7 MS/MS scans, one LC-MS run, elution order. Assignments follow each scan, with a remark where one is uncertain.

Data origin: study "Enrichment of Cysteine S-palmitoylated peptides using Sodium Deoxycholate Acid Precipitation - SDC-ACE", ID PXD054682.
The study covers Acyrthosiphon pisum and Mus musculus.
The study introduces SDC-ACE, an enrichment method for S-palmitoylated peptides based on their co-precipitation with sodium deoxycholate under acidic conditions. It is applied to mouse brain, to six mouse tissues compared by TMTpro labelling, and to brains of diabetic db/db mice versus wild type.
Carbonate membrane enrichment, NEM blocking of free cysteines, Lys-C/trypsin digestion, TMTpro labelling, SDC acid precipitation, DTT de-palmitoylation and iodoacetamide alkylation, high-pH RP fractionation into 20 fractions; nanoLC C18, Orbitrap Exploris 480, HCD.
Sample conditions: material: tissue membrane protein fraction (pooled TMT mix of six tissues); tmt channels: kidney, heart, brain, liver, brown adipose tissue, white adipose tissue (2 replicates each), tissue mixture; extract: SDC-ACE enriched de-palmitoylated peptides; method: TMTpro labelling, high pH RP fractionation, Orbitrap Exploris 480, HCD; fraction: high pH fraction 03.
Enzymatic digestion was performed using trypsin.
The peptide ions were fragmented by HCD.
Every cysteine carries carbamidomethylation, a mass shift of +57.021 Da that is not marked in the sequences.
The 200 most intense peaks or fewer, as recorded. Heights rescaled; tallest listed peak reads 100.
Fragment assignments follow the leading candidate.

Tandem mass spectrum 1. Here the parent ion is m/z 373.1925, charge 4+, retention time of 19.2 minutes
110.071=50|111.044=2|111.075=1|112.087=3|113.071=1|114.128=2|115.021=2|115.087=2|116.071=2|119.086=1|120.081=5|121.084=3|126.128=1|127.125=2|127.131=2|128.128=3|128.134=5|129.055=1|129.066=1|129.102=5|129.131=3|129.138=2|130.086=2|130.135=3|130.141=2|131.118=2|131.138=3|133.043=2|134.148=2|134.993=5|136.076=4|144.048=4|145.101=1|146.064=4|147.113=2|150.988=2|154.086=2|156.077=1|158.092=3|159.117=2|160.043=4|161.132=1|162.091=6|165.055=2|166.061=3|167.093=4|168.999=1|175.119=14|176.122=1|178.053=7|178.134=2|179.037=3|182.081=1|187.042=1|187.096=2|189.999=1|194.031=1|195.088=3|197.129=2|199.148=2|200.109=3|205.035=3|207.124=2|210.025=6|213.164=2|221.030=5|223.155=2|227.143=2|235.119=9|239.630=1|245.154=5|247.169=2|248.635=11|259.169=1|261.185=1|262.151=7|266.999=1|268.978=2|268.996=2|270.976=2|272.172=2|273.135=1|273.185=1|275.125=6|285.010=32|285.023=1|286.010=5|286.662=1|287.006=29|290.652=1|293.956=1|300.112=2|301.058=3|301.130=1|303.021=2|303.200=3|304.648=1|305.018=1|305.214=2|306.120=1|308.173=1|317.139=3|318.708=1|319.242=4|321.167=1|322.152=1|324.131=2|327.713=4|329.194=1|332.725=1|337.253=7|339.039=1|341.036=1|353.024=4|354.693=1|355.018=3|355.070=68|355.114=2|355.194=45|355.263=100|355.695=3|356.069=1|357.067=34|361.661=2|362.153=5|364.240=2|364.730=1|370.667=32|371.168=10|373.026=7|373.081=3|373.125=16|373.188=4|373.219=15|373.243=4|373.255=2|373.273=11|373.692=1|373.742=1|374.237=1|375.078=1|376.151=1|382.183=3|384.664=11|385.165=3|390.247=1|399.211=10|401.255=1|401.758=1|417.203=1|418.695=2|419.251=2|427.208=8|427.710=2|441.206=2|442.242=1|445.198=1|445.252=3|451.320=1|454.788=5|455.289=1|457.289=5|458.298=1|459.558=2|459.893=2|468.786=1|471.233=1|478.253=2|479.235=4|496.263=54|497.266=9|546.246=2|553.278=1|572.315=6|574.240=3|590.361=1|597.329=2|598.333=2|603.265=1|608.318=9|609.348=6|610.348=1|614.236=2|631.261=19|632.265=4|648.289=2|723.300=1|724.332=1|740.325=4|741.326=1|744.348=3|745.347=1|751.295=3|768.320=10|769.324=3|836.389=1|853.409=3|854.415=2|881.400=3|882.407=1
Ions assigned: y1 (175.119); y2 (262.151); y3 (399.211); y3++ (200.109); y4 (496.263); y4++ (248.635); y5 (609.348); y11+++ (459.558); b6 (744.348); b7 (881.400); b7++ (441.206); y1-NH3 (158.092); y3-NH3 (382.183); y4-H2O (478.253); y4-NH3 (479.235); y4-H2O++ (239.630); a7 (853.409); int EGH-H2O (306.120); int GHL (308.173); int PHS (322.152); int EGH (324.131); int CRQ (445.198); int RQEG (471.233); int CRQE (574.240); imm. H (110.071); imm. R-NH3 (112.087); imm. C(cam) (133.043); imm. H isotope (111.075); y1 isotope (176.122); y11+++ isotope (459.893); y4 isotope (497.266); y5 isotope (610.348); b6 isotope (745.347); a7 isotope (854.415); b7 isotope (882.407)
Best hit: LCRQEGHLPHSR
Estimated confidence: good, 95%

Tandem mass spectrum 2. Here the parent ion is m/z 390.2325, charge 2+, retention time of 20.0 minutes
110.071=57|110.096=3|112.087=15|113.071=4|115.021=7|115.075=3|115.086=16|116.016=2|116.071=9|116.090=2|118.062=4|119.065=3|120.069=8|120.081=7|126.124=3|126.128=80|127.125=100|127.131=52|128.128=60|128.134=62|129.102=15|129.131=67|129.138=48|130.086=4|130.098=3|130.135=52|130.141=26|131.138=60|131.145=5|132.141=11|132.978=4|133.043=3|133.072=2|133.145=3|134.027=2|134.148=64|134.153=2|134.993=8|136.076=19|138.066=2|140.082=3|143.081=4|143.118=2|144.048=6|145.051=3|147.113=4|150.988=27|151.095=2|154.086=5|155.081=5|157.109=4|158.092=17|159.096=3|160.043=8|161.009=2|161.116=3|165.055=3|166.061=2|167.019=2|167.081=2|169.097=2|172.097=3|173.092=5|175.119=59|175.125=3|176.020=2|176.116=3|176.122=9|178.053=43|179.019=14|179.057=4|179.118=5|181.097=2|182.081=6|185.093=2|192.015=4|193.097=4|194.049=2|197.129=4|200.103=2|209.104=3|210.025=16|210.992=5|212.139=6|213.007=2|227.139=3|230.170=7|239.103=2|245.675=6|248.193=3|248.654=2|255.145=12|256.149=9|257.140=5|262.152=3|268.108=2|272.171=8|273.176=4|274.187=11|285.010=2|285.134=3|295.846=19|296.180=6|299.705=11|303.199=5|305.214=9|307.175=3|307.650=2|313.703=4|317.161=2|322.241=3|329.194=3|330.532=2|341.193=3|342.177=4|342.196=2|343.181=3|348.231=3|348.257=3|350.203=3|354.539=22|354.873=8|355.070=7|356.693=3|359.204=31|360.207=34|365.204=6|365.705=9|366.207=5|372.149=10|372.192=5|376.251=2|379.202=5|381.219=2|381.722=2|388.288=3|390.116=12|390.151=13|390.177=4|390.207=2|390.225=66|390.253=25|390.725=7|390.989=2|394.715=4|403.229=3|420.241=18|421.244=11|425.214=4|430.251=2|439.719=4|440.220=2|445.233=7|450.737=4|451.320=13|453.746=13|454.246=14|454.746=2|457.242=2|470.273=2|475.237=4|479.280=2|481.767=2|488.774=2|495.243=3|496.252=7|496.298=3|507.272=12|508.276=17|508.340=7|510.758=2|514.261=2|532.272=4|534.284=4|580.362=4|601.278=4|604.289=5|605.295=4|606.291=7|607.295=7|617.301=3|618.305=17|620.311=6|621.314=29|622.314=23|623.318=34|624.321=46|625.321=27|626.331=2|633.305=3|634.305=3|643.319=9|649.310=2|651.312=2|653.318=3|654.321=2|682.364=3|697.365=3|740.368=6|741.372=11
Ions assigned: no ion series assigned
Best hit: no reliable match

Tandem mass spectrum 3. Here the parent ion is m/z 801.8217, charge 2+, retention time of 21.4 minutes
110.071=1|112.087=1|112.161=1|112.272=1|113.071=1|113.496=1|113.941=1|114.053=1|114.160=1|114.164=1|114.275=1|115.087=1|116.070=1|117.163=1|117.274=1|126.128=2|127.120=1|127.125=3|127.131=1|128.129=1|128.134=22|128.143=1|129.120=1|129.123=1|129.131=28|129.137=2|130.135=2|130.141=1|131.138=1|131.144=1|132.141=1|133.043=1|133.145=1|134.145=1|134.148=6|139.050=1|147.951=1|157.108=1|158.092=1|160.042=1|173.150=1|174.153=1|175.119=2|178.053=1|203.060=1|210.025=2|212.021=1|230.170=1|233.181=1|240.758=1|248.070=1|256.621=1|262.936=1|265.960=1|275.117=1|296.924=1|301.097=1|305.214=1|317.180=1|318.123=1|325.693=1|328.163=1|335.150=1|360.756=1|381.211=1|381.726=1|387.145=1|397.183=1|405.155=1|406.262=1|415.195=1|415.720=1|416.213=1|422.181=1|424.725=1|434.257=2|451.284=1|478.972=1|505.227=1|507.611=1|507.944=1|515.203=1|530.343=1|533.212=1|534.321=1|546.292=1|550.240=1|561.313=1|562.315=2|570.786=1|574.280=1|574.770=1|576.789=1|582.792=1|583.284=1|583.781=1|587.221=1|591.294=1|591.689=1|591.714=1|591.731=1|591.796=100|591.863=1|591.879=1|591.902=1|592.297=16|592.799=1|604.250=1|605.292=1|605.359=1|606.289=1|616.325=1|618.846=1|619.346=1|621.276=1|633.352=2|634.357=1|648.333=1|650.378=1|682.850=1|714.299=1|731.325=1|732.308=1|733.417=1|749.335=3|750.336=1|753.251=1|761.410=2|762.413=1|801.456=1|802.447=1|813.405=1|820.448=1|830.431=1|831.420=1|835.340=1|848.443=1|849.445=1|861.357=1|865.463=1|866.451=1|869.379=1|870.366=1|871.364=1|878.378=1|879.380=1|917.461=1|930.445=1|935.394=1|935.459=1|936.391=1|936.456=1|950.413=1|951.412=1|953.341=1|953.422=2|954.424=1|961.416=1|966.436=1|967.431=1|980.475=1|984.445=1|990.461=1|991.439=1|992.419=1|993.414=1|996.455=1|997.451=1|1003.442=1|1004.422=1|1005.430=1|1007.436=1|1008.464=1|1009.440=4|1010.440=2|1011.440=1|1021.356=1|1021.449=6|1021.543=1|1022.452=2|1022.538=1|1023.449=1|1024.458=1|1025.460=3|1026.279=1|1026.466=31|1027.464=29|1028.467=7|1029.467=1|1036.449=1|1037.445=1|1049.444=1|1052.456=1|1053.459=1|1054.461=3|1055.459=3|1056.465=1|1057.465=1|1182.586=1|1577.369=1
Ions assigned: no ion series assigned
Best hit: no peptide assigned

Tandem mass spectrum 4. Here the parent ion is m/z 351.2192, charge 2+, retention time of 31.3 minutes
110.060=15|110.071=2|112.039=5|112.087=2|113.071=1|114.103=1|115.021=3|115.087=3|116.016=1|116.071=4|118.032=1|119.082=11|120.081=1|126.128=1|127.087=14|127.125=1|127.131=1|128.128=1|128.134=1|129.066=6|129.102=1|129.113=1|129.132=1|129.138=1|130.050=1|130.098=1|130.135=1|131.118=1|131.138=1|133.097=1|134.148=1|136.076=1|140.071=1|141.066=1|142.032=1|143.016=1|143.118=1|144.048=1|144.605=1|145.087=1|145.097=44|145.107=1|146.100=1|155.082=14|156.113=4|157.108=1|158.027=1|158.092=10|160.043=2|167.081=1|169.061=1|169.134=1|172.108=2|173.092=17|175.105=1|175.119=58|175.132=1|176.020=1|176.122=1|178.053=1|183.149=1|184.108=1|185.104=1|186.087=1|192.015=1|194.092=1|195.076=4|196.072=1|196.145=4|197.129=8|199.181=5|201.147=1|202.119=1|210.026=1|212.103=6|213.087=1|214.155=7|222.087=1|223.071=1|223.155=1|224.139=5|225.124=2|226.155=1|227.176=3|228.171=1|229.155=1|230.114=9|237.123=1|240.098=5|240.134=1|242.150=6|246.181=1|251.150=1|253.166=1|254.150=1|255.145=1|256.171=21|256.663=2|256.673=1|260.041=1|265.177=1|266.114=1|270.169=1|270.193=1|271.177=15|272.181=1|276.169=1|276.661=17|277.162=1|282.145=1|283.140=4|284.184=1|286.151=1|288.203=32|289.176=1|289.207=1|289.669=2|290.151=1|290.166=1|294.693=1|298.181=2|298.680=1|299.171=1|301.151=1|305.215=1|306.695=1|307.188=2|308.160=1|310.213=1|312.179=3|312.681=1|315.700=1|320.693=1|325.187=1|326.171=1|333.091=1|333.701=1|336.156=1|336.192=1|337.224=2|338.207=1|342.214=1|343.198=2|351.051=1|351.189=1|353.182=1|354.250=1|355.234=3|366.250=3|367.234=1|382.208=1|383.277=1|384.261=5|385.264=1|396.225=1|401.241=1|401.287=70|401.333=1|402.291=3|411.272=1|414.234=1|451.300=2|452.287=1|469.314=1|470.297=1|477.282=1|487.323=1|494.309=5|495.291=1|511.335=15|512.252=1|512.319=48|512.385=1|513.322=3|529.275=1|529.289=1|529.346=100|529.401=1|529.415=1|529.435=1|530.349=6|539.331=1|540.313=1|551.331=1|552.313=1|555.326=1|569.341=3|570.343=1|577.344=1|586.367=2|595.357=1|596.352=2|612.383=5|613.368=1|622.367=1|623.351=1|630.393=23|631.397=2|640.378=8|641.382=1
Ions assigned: no ion series assigned
Best hit: none found

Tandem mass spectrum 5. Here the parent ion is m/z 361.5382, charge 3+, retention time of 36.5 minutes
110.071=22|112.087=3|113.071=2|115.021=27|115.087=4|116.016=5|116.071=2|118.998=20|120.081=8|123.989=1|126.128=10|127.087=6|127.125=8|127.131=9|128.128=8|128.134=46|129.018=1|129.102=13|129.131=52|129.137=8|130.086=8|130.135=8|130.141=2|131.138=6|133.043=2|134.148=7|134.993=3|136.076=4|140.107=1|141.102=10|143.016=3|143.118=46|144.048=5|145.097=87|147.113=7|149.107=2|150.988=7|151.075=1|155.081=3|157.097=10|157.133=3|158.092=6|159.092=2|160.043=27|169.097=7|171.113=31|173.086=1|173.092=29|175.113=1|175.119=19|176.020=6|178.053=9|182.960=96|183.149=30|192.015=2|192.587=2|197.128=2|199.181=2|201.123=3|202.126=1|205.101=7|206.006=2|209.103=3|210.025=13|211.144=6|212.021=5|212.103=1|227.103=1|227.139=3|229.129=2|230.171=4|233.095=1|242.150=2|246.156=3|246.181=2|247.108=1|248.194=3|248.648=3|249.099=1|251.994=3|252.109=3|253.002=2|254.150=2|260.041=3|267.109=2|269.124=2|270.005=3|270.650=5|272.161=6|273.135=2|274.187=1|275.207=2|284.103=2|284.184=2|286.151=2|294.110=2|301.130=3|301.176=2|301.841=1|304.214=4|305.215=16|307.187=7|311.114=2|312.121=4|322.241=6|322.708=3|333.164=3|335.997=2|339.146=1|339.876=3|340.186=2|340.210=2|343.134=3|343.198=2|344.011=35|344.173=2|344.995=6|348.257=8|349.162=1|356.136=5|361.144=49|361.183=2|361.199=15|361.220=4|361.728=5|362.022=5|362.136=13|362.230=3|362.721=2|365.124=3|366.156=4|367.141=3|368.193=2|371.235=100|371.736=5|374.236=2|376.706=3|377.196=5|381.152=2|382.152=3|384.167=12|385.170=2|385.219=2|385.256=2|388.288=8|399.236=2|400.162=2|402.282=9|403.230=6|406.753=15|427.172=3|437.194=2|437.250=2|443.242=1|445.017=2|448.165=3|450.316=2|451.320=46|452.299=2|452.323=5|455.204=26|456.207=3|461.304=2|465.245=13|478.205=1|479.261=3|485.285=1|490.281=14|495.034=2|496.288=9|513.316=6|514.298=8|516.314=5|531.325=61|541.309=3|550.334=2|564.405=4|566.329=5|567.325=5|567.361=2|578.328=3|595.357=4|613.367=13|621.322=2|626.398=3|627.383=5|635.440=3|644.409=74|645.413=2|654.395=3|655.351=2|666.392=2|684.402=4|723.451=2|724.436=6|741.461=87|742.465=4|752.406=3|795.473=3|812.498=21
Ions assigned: no ion series assigned
Best hit: no peptide assigned
A peptide near this m/z would explain some peaks: TAVAPIERVK [z=3] - y1 (147.113); b2 (173.092); y2 (246.181); b3 (272.161); b4 (343.198); y3 (402.282); y4 (531.325); y5 (644.409); y6 (741.461); y7 (812.498)

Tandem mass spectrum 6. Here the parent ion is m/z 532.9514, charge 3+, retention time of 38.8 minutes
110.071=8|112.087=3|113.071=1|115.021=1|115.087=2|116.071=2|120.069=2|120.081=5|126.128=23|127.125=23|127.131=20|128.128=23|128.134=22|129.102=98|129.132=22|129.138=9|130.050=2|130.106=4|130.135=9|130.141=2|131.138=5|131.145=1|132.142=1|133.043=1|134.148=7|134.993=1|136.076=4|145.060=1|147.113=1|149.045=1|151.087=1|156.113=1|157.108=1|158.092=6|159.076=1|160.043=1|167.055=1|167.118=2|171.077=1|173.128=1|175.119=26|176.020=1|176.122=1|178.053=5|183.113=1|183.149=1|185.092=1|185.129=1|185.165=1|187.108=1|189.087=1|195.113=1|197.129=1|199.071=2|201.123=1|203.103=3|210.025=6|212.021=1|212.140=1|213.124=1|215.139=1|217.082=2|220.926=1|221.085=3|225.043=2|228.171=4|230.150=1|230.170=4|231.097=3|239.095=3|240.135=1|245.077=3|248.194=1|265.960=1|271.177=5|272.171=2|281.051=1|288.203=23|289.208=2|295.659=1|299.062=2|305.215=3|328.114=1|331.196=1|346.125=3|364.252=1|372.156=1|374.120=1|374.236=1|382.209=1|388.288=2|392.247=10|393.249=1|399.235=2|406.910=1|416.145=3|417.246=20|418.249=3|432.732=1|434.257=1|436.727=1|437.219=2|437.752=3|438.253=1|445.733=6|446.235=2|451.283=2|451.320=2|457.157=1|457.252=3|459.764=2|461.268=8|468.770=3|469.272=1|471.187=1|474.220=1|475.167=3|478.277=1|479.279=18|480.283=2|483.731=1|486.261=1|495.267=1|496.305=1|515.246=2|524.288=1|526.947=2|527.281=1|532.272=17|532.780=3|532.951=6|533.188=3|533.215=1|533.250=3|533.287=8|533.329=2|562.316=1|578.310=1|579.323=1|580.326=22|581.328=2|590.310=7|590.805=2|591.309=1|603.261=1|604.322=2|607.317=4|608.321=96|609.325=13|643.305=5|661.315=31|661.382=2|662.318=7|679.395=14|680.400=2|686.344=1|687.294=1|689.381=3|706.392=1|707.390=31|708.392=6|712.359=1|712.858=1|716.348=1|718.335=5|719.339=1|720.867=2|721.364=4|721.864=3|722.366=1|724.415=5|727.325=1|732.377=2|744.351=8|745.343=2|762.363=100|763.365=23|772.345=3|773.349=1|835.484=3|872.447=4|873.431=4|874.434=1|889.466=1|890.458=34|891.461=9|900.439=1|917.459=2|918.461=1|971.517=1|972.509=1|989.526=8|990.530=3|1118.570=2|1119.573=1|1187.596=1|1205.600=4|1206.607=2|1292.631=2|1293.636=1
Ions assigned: no ion series assigned
Best hit: no reliable match

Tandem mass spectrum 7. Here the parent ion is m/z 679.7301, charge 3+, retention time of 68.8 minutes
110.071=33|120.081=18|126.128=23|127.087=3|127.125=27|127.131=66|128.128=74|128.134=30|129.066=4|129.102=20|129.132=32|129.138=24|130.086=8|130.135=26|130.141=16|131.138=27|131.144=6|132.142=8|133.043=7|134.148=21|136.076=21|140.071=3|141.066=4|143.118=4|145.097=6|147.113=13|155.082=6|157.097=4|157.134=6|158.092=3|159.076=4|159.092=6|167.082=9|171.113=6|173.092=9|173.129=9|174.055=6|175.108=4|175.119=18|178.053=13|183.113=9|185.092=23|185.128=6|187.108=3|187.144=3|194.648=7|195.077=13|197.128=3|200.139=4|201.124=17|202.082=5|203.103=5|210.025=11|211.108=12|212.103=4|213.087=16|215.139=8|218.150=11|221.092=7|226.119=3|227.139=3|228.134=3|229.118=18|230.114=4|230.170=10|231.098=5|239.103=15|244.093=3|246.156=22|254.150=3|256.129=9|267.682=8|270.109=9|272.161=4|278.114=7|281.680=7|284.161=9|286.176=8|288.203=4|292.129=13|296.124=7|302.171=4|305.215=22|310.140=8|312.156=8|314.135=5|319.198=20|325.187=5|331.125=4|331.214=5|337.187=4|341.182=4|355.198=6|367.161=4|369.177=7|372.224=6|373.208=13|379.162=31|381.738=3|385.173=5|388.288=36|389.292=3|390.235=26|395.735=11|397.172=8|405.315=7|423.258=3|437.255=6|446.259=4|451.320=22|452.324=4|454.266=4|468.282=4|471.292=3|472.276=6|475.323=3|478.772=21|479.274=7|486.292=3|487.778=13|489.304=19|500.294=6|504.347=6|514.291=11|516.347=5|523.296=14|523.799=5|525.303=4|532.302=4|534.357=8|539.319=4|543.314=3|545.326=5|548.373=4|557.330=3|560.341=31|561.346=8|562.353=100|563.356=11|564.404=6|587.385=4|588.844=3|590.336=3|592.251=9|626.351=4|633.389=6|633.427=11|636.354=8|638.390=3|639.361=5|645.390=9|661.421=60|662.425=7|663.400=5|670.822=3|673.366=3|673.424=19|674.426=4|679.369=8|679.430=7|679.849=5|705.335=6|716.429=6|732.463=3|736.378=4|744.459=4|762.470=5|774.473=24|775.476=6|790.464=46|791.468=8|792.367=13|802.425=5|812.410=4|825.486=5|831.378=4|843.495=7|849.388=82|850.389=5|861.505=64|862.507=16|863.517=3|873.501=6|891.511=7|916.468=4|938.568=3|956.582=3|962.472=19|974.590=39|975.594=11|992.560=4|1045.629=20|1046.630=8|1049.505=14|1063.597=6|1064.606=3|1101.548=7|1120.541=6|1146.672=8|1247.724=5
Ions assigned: no ion series assigned
Best hit: no peptide assigned